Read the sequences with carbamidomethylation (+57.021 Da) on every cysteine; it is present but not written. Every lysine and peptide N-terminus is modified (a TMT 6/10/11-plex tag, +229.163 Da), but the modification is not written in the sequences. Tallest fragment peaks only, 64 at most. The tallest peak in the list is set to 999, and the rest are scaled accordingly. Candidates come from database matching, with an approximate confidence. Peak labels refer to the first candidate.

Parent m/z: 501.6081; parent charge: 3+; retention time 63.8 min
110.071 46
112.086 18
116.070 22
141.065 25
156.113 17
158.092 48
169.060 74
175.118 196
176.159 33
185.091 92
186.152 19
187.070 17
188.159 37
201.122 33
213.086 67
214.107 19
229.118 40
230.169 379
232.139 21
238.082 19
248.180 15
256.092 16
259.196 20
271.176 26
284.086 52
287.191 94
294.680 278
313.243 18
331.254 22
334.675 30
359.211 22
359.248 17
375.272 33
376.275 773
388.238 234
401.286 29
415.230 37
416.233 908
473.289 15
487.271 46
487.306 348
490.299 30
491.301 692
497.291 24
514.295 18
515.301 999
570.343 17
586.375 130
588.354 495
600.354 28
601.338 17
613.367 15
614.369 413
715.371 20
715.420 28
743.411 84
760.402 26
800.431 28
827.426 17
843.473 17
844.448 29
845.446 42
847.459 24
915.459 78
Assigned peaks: 376.275 (y1), 491.301 (y2), 588.354 (y3), 294.680 (y3++), 760.402 (y5), 287.191 (b1), 416.233 (b2), 515.301 (b3), 614.369 (b4), 743.411 (b5), 800.431 (b6), 915.459 (b7), 359.248 (y1-NH3), 473.289 (y2-H2O), 570.343 (y3-H2O), 497.291 (b3-H2O), 259.196 (a1), 388.238 (a2), 487.306 (a3), 586.375 (a4), 715.420 (a5), 169.060 (internal EG-H2O), 185.091 (internal DP-CO), 187.070 (internal EG), 201.122 (internal EV-CO), 213.086 (internal DP), 229.118 (internal EV), 230.169 (tag ion)
Proposed peptide: GEVVEGDPDK, secure, 99%
Modifications: only the fixed ones | Chemical formula: C59[13C]8H109N13[15N]2O23 | Theoretical neutral mass: 1501.8030 Da | Precursor mass error: -0.3 ppm | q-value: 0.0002 | Protein: Mitochondrial import inner membrane translocase subunit TIM44 (TIMM44, O43615) | Protein positions: 406-415 | Order not fixed by the main ion series: none

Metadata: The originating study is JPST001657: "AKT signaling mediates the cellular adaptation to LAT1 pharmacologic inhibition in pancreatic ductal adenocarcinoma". Material from Homo sapiens was analysed. Sample conditions: strain: MIA PaCa-2; material: cells. Digested with trypsin. Instrument = Q Exactive.